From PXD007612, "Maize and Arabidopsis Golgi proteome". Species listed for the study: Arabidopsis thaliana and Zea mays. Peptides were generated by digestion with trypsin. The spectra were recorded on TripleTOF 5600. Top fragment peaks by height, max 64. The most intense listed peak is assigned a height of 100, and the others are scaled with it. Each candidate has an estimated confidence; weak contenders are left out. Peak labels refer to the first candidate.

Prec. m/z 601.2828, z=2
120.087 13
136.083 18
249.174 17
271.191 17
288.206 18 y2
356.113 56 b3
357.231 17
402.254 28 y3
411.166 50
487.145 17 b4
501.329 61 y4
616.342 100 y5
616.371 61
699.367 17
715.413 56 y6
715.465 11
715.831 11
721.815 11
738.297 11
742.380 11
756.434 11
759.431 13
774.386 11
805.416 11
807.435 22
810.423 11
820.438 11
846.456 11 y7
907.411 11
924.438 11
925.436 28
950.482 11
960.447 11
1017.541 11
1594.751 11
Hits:
- [-17.0265]-QEDMVDVNLR	0.99
Molecular formula: C49H80N14O19S | Mass error: +5.5 ppm | Share of listed intensity explained: 43% | Cleavages seen: 6 of 9 | Measured neutral mass: 1200.551 Da